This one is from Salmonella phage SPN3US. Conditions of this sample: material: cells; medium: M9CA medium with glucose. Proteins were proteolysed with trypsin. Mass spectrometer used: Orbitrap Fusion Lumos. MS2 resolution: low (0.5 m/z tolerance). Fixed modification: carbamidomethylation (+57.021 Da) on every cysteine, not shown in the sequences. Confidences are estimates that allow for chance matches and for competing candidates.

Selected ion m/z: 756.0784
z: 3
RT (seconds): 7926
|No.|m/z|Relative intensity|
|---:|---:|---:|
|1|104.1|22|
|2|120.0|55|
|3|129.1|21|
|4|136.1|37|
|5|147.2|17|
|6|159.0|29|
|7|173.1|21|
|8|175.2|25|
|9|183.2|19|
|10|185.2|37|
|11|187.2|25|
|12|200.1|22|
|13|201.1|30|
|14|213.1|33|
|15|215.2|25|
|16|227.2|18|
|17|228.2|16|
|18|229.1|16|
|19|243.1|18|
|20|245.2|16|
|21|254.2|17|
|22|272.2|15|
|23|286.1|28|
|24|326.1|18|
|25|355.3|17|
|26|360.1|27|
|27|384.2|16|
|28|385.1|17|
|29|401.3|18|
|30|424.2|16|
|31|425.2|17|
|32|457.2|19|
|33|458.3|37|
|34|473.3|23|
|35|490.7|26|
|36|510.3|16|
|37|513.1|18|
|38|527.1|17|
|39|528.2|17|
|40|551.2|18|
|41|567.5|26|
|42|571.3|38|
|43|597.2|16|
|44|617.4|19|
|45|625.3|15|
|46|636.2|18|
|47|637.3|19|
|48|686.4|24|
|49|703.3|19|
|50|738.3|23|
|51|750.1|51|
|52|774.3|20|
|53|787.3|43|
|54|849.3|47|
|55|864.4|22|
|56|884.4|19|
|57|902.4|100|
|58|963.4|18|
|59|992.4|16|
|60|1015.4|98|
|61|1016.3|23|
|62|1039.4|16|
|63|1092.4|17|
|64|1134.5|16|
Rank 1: LVM[Oxidation]LYNVMATVLDTDIGLLR (secure)
Modified residues: oxidation on M3
Theoretical neutral mass: 2265.2113 Da
Cleavages seen: 13 of 19
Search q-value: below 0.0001
Protein: Uncharacterized protein (SPN3US_0176, G5DER9)
Protein positions: 64-83
Annotated peaks:
- 104.1: immonium M
- 136.1: immonium Y
- 175.2: y1+
- 185.2: a2+
- 201.1: y3++
- 213.1: b2+
- 286.1: y5++
- 360.1: b3+
- 384.2: y3-NH3+
- 401.3: y3+
- 458.3: y4+
- 473.3: b4+
- 571.3: y5+
- 617.4: b11-H2O++
- 636.2: b5+
- 686.4: y6+
- 787.3: y7+
- 849.3: b7+
- 884.4: y8-H2O+
- 902.4: y8+
- 963.4: b8-NH3+
- 1015.4: y9+
- 1016.3: y9+ isotope